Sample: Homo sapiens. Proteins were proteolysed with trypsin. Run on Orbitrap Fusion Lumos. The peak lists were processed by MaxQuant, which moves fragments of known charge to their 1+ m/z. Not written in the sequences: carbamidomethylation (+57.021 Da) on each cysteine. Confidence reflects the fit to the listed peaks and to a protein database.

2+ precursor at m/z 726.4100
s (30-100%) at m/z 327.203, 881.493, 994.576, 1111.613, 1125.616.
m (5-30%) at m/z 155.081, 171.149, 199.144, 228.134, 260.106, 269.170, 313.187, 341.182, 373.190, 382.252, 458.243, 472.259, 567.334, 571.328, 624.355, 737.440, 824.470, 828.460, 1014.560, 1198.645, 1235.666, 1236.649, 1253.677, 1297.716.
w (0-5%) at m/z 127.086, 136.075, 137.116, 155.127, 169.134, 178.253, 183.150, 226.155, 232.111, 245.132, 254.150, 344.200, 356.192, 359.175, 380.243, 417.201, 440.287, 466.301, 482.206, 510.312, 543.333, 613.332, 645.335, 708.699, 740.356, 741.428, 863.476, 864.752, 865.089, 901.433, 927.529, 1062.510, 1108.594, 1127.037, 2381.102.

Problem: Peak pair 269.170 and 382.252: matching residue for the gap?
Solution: The distance between the peaks is 113.082, which fits the residue mass of leucine or isoleucine (L/I), 113.084.

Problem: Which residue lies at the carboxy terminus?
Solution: Lysine, i.e. K.

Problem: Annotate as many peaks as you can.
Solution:
155.127 → y1
269.170 → y2
382.252 → y3
510.312 → y4
567.334 → y5
624.355 → y6
737.440 → y7
824.470 → y8
881.493 → y9
994.576 → y10
1125.616 → y11
1253.677 → y12
199.144 → b2
327.203 → b3
458.243 → b4
571.328 → b5
828.460 → b8
137.116 → y1-H2O
863.476 → y9-H2O
1108.594 → y11-NH3
1235.666 → y12-H2O
1236.649 → y12-NH3
171.149 → a2
543.333 → a5
228.134 → internal-VQ
232.111 → internal-QM-CO
245.132 → internal-ML
260.106 → internal-QM
356.192 → internal-QIN
359.175 → internal-VQM
373.190 → internal-QML
472.259 → internal-VQML

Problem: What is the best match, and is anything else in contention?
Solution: VVQMLGSLGGQINK[Label:13C(6)15N(2)]
Certainty: near certain

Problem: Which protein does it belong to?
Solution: DNA-dependent protein kinase catalytic subunit (PRKDC, P78527), residues 855 to 868.